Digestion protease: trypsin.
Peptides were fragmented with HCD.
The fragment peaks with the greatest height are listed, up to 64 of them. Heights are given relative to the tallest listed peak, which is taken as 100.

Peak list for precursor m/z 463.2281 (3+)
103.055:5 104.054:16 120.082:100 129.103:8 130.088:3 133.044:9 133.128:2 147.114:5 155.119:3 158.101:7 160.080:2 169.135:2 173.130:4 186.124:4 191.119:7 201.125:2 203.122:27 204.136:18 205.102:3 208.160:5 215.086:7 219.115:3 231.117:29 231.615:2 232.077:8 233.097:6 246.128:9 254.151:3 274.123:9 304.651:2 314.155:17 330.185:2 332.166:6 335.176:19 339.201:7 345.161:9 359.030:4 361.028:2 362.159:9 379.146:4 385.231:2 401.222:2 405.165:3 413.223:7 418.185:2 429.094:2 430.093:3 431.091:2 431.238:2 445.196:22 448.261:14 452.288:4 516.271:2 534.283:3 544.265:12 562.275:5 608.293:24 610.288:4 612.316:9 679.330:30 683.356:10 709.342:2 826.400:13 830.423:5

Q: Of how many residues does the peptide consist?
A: A total of 12 residues.

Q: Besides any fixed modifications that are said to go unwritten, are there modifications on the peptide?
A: Yes, this peptide has carbamidomethylation on C8.

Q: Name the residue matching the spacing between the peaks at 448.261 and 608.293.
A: The distance between the peaks is 160.032, which fits the residue mass of cysteine (C) with carbamidomethylation, 160.031.

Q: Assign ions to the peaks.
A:
mz,ion
104.054,M immonium
120.082,F immonium
129.103,y1-18
130.088,y1-17
133.044,C(cam) immonium
147.114,y1
173.130,int. TV-28
186.124,y2-18
191.119,int. FA-28
201.125,int. TV
203.122,a2
204.136,y2
205.102,int. MT-28
215.086,int. MT-18
219.115,int. FA
231.117,b2
232.077,int. AC[+57.0215]
233.097,int. MT
246.128,int. C[+57.0215]L-28
274.123,int. C[+57.0215]L
304.651,y5^2
314.155,int. VMT-18
332.166,int. VMT
335.176,y3
345.161,int. AC[+57.0215]L
362.159,b3
379.146,int. FAC[+57.0215]
405.165,int. C[+57.0215]LM
431.238,y4-17
445.196,b4-18
448.261,y4
534.283,a5
544.265,b5-18
562.275,b5
608.293,y5
679.330,y6
709.342,b6
826.400,y7

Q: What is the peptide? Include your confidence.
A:
  MVMTVFAC[+57.0215]LMGK, 0.99